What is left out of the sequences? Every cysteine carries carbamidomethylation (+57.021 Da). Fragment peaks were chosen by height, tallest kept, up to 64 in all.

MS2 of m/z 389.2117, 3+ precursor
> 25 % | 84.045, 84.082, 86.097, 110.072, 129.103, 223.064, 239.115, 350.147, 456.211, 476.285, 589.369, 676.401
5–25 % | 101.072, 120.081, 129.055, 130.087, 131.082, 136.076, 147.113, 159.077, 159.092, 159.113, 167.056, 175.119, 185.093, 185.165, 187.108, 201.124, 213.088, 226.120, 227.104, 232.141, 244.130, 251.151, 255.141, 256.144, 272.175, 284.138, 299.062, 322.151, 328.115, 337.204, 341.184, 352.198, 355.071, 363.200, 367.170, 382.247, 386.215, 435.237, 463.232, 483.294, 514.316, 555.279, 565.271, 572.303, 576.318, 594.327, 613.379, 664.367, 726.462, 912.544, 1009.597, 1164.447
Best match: KDPDVQTHIL
Conf.: 99%
PTMs: none; Calculated mass: 1164.6139 Da; Precursor error: -0.5 ppm
Marked peaks: L/I immonium at 86.10, b(4) at 456.21, K-NH3 immonium at 84.08, Q-NH3 immonium at 84.05, H immonium at 110.07, b(2) at 244.13, y(5)-NH3 at 594.33, Q immonium at 101.07, int THI at 352.20, b(2)-H2O at 226.12, y(4) at 483.29, b(5) at 555.28, int DPD at 328.12, b(2)-NH3 at 227.10, b(3) at 341.18, y(3) at 382.25

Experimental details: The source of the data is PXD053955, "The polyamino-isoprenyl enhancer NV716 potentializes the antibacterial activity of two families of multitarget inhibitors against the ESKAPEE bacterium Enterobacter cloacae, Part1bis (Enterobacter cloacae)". Derived from Enterobacter cloacae. The sample: strain: ATCC 23355; material: cell lysate; extract: streptavidin enrichment of click-labelled proteins. The proteins underwent trypsin digestion. Recorded on Q Exactive Plus. Processing: isotope clusters collapsed and converted to charge 1; other peaks left as measured.